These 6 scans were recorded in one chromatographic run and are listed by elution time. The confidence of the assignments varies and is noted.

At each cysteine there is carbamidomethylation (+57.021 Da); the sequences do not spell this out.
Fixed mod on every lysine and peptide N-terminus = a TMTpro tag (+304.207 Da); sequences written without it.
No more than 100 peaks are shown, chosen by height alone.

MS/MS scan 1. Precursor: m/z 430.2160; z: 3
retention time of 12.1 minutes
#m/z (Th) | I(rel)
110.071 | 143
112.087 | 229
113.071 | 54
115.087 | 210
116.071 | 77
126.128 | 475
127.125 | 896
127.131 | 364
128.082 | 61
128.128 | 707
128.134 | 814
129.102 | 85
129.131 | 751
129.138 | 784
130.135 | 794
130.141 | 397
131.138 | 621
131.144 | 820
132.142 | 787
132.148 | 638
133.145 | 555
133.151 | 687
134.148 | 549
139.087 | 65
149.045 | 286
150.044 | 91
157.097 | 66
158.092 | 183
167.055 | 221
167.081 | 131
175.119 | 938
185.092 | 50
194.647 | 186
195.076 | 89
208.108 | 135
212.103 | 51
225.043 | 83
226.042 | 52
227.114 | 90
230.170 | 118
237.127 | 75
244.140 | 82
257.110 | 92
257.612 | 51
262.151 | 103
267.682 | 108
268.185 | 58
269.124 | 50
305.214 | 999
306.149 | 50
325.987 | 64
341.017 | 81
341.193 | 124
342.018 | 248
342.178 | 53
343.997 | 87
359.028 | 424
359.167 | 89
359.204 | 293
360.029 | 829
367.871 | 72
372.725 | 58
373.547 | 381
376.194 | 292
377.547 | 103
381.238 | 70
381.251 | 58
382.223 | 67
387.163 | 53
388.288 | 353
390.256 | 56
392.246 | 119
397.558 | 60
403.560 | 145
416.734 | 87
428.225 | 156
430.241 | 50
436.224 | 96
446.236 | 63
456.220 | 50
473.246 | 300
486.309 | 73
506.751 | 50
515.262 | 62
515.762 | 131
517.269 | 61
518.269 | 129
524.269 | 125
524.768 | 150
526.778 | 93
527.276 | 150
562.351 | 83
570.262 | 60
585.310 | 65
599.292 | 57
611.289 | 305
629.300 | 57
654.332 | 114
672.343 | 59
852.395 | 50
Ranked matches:
  SQS[+79.9663]RSPSR	0.50
  SQSRS[+79.9663]PSR	0.45
The peaks do not settle the modification site.
Measured neutral mass: 1287.626 Da
Ions assigned (top candidate):
305.214 → intact tag
175.119 → y(1)
127.125 → reporter ion
131.144 → reporter ion
128.134 → reporter ion
130.135 → reporter ion
132.142 → reporter ion
129.138 → reporter ion
129.131 → reporter ion
128.128 → reporter ion
133.151 → reporter ion
132.148 → reporter ion
131.138 → reporter ion
133.145 → reporter ion
134.148 → reporter ion
126.128 → reporter ion
130.141 → reporter ion
127.131 → reporter ion
359.204 → y(3)
112.087 → immonium R-NH3
158.092 → y(1)-NH3
428.225 → y(4)-H2O
341.193 → y(3)-H2O
392.246 → b(1)
262.151 → y(2)
416.734 → b(5)-H3PO4++
244.140 → y(2)-H2O
585.310 → y(5)-NH3
446.236 → y(4)
397.558 → precursor-H3PO4+++
342.178 → y(3)-NH3

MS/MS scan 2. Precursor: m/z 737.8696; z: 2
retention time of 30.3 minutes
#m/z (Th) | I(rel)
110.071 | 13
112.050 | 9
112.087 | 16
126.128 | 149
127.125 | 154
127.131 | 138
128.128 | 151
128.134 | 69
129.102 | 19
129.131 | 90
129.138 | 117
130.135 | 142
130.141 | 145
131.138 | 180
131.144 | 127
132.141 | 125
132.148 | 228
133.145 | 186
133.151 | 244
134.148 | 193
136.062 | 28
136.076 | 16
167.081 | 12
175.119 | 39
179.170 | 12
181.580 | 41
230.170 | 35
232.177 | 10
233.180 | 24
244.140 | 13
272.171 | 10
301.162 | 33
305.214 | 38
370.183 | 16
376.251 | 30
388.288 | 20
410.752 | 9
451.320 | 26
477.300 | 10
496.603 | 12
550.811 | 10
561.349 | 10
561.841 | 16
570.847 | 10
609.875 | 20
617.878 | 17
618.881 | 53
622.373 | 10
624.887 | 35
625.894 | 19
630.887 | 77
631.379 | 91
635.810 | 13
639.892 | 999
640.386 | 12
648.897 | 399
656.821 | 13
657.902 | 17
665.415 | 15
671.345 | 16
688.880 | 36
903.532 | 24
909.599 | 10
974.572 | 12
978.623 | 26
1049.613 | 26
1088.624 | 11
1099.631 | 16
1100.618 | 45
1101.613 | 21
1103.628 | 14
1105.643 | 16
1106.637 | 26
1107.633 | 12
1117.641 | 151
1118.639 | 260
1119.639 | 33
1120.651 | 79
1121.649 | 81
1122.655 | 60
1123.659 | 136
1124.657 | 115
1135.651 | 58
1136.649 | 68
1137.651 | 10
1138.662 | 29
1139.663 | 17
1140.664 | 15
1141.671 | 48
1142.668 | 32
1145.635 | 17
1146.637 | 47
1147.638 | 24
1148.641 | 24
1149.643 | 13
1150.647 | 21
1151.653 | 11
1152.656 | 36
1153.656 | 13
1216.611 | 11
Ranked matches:
  ATKS[+79.9663]GS[+79.9663]R	0.90
Error: +0.5 ppm; Measured neutral mass: 1473.725 Da
Ions assigned:
133.151 → reporter ion
132.148 → reporter ion
134.148 → reporter ion
133.145 → reporter ion
131.138 → reporter ion
127.125 → reporter ion
128.128 → reporter ion
126.128 → reporter ion
130.141 → reporter ion
130.135 → reporter ion
127.131 → reporter ion
131.144 → reporter ion
132.141 → reporter ion
129.138 → reporter ion
129.131 → reporter ion
128.134 → reporter ion
175.119 → y(1)
305.214 → intact tag
688.880 → precursor-H3PO4++
301.162 → y(3)-H3PO4
376.251 → b(1)
978.623 → b(4)-H3PO4
112.087 → immonium R-NH3
244.140 → y(2)-H3PO4
909.599 → b(3)
477.300 → b(2)

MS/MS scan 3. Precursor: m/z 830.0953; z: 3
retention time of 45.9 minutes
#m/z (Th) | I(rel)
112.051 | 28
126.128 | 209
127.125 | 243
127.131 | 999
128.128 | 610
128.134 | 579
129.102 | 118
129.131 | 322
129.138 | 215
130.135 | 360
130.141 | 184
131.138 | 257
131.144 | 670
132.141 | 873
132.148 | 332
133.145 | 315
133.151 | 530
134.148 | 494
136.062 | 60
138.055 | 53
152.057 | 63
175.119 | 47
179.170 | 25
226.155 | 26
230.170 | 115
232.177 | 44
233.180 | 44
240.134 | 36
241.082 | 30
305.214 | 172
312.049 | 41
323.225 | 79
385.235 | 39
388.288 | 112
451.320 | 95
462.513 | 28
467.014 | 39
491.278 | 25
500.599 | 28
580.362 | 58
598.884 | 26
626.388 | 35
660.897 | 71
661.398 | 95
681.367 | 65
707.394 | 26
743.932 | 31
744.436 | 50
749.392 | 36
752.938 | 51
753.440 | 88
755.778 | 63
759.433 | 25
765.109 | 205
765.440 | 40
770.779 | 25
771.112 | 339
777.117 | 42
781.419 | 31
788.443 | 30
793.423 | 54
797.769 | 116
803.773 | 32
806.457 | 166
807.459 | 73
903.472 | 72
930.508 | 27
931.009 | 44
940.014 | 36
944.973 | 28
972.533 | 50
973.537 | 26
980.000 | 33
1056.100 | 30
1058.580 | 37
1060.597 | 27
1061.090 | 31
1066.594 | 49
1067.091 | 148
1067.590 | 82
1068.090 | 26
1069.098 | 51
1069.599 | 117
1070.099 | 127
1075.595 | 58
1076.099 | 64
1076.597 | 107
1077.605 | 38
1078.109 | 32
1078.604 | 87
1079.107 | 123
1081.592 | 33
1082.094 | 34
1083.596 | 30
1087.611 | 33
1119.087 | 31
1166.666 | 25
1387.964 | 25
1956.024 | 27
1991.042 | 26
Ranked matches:
  GEATKRS[+79.9663]PS[+79.9663]PEEK	0.90
Error: +1.9 ppm; Measured neutral mass: 2487.264 Da
Ions assigned:
127.131 → reporter ion
132.141 → reporter ion
131.144 → reporter ion
128.128 → reporter ion
128.134 → reporter ion
133.151 → reporter ion
134.148 → reporter ion
130.135 → reporter ion
132.148 → reporter ion
129.131 → reporter ion
133.145 → reporter ion
131.138 → reporter ion
127.125 → reporter ion
129.138 → reporter ion
126.128 → reporter ion
130.141 → reporter ion
305.214 → intact tag
806.457 → y(4)
661.398 → b(7)-H3PO4++ M+1
451.320 → y(1)
807.459 → y(4) M+1
660.897 → b(7)-H3PO4++
580.362 → y(2)
972.533 → y(6)-H3PO4
626.388 → b(6)++
788.443 → y(4)-H2O
973.537 → y(6)-H3PO4 M+1
491.278 → b(2)

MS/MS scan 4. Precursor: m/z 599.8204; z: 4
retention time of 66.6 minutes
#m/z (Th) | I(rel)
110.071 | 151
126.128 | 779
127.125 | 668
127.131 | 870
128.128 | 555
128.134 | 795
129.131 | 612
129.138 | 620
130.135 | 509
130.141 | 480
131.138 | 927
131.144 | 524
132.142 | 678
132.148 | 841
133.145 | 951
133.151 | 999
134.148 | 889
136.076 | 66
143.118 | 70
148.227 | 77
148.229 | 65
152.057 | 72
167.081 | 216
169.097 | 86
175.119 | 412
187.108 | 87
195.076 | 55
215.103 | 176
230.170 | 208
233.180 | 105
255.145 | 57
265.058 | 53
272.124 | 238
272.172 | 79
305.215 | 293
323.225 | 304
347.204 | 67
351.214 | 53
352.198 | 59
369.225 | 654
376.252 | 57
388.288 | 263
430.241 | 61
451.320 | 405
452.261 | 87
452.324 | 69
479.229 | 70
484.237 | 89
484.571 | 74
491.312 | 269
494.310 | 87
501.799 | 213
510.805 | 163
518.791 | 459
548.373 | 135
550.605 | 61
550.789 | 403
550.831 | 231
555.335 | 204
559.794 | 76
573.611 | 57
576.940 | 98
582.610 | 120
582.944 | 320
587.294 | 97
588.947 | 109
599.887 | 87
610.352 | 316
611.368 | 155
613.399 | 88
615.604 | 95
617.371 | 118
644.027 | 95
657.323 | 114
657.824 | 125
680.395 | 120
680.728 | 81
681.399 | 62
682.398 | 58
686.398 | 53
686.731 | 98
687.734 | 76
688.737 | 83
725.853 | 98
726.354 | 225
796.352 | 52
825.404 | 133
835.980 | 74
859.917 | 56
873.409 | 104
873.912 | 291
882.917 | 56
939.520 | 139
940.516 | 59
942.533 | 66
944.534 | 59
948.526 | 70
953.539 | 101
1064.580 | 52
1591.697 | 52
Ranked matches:
  SYKYS[+79.9663]PKT[+79.9663]PPR	0.95
Error: +0.0 ppm; Measured neutral mass: 2395.252 Da
Ions assigned:
133.151 → reporter ion
133.145 → reporter ion
131.138 → reporter ion
134.148 → reporter ion
127.131 → reporter ion
132.148 → reporter ion
128.134 → reporter ion
126.128 → reporter ion
132.142 → reporter ion
127.125 → reporter ion
369.225 → y(3)
129.138 → reporter ion
129.131 → reporter ion
128.128 → reporter ion
131.144 → reporter ion
130.135 → reporter ion
130.141 → reporter ion
175.119 → y(1)
610.352 → b(5)-H3PO4++
305.215 → intact tag
491.312 → y(6)-H3PO4++
452.261 → y(4)-H3PO4
494.310 → b(3)++
272.172 → y(2)
136.076 → immonium Y
352.198 → y(3)-NH3
255.145 → y(2)-NH3
351.214 → y(3)-H2O

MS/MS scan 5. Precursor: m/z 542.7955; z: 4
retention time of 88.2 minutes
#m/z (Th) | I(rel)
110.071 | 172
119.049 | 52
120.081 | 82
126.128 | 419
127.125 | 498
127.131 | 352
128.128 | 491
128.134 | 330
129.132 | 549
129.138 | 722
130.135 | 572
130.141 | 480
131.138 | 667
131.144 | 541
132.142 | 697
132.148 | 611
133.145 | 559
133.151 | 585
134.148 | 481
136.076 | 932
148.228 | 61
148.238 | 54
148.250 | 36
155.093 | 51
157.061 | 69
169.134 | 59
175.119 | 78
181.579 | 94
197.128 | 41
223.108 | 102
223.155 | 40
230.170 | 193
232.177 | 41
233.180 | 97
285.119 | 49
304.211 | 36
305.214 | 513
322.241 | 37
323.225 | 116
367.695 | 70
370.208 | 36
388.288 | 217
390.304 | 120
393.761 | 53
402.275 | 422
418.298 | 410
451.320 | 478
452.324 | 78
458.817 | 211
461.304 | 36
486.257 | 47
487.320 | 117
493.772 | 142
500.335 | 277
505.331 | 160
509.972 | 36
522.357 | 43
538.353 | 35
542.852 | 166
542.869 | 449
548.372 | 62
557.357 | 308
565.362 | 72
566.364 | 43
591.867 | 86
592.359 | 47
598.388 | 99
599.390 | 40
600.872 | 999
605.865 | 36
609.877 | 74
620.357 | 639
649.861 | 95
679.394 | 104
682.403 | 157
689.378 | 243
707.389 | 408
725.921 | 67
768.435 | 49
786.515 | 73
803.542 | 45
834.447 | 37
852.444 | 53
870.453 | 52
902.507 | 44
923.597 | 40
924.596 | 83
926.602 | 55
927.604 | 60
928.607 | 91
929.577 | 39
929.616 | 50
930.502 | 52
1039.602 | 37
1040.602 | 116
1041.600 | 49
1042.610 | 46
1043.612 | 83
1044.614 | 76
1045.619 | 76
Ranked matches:
  LSDSYSNT[+79.9663]LPVRK	0.99
Error: -0.3 ppm; Measured neutral mass: 2167.153 Da
Ions assigned:
600.872 → y(8)-H3PO4++
136.076 → immonium Y
129.138 → reporter ion
132.142 → reporter ion
131.138 → reporter ion
620.357 → b(3)
132.148 → reporter ion
133.151 → reporter ion
130.135 → reporter ion
133.145 → reporter ion
129.132 → reporter ion
131.144 → reporter ion
305.214 → intact tag
127.125 → reporter ion
128.128 → reporter ion
134.148 → reporter ion
130.141 → reporter ion
451.320 → y(1)
402.275 → y(4)++
126.128 → reporter ion
418.298 → b(1)
707.389 → b(4)
127.131 → reporter ion
128.134 → reporter ion
557.357 → y(7)-H3PO4++
500.335 → y(6)-H3PO4++
689.378 → b(4)-H2O
458.817 → y(5)++
505.331 → b(2)
682.403 → y(9)-H3PO4++
390.304 → a(1)
487.320 → b(2)-H2O
679.394 → a(4)
649.861 → y(8)++
452.324 → y(1) M+1
786.515 → y(4)-NH3
725.921 → y(10)-H3PO4++
169.134 → internal-PV-CO
393.761 → y(4)-NH3++
852.444 → b(5)-H2O
870.453 → b(5)
592.359 → a(3)
803.542 → y(4)
197.128 → internal-PV
304.211 → y(2)++

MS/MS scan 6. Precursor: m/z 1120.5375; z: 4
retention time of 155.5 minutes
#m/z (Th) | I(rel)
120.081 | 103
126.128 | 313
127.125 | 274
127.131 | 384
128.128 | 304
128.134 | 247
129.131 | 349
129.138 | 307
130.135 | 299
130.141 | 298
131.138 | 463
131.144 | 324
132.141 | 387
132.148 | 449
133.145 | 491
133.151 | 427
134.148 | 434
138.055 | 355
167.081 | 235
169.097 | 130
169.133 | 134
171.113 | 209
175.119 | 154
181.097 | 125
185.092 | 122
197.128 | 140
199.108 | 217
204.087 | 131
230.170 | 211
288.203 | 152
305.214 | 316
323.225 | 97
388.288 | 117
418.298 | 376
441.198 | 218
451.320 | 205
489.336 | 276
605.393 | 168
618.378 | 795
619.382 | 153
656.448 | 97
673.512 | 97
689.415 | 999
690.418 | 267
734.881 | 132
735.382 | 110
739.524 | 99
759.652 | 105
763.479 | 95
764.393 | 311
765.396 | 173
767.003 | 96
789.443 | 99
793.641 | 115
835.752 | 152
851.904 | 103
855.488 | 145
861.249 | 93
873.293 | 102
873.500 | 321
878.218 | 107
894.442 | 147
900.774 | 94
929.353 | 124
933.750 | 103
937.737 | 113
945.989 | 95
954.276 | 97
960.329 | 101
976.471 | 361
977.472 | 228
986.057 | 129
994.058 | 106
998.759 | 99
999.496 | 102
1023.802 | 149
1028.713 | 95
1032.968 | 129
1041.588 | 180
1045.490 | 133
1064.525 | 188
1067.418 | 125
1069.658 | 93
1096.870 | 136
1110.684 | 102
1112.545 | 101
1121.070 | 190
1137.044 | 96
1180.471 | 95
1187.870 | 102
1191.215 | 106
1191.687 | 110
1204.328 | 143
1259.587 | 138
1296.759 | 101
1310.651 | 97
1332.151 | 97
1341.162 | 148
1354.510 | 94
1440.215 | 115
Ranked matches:
  LAEAPSPAPTPS[+79.9663]PTPVEDLGPQTSTSPGRLS[+79.9663]PDFAEELR	0.30
  LAEAPSPAPT[+79.9663]PSPTPVEDLGPQTSTSPGRLS[+79.9663]PDFAEELR	0.25
  LAEAPSPAPTPSPT[+79.9663]PVEDLGPQTSTSPGRLS[+79.9663]PDFAEELR	0.20
  LAEAPSPAPTPSPTPVEDLGPQTSTS[+79.9663]PGRLS[+79.9663]PDFAEELR	0.05
The peaks do not settle the modification site.
Measured neutral mass: 4478.121 Da
Ions assigned (top candidate):
689.415 → b(4)
618.378 → b(3)
133.145 → reporter ion
131.138 → reporter ion
132.148 → reporter ion
134.148 → reporter ion
133.151 → reporter ion
132.141 → reporter ion
127.131 → reporter ion
418.298 → b(1)
976.471 → y(8)
129.131 → reporter ion
131.144 → reporter ion
873.500 → b(6)
305.214 → intact tag
126.128 → reporter ion
764.393 → y(6)
129.138 → reporter ion
128.128 → reporter ion
130.135 → reporter ion
130.141 → reporter ion
489.336 → b(2)
127.125 → reporter ion
690.418 → b(4) M+1
128.134 → reporter ion
977.472 → y(8) M+1
441.198 → internal-PVED
1041.588 → b(8)
765.396 → y(6) M+1
175.119 → y(1)
619.382 → b(3) M+1
288.203 → y(2)
855.488 → b(6)-H2O
1045.490 → y(9)-H3PO4
734.881 → y(13)-H3PO4++
735.382 → y(13)-H3PO4++ M+1
120.081 → immonium F

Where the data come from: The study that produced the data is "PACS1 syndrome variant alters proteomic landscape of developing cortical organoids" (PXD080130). Species: Homo sapiens. Sample conditions: material: cortical organoids. The peptides come from proteins digested with trypsin. MS instrument: Orbitrap Fusion Lumos | fragmentation: HCD.